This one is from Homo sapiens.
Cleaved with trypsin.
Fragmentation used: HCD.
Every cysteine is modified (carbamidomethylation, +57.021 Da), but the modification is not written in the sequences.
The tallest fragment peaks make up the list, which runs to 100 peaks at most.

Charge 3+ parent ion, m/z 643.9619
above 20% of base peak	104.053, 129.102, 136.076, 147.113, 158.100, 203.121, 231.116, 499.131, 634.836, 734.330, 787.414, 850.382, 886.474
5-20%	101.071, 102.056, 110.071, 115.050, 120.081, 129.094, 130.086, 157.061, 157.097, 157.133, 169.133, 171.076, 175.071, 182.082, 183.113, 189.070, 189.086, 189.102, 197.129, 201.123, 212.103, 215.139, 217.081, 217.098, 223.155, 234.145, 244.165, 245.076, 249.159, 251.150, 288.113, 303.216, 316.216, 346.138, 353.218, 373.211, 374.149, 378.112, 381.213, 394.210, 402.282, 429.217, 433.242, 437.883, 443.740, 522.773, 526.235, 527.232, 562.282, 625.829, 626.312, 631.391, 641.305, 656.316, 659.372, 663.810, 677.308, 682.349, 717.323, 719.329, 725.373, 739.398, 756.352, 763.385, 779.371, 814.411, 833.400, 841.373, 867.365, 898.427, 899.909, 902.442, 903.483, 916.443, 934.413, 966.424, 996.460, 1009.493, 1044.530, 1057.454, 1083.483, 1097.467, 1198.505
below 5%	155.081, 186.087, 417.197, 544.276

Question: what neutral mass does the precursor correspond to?
It is 1928.864 Da, since (m/z − 1.00728) × 3 gives that value.

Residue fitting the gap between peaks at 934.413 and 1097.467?
The gap comes to 163.054. The residue that fits is tyrosine (Y), residue mass 163.063.

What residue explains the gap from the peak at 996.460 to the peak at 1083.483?
The residue mass of serine (S) is 87.032, which matches the gap of 87.023.

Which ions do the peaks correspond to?
147.11	y(1) +K
234.15	y(2) +S
433.24	y(4) +AQ
562.28	y(5) +E
677.31	y(6) +D
734.33	y(7) +G
833.40	y(8) +V
417.20	y(8)++
996.46	y(9) +Y
1083.48	y(10) +S
1198.51	y(11) +D
663.81	y(12)++ +K
756.35	y(14)++ +GQ
850.38	y(16)++ +GM
899.91	y(17)++ +V
231.12	b(2) +MV
934.41	b(9)
1097.47	b(10) +Y
129.10	y(1)-H2O
130.09	y(1)-NH3
544.28	y(5)-H2O
719.33	y(13)-NH3++
841.37	y(16)-H2O++
203.12	a(2)
374.15	int(GMGQ)
101.07	imm(Q)
102.06	imm(E)
104.05	imm(M)
136.08	imm(Y)

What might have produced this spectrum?
1. MVGMGQKDSYVGDEAQSK (99%)

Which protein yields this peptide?
Actin, cytoplasmic 2 (ACTG1, P63261), residues 44 to 61; number of other genes with the same peptide: 5.

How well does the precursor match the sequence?
Error +1.6 ppm vs. calculated m/z 643.9609.

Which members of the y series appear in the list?
y1, y2, y4, y5, y6, y7, y8, y9, y10, y11, y12, y14, y16 and y17.

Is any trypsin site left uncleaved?
1 left uncut: after K7.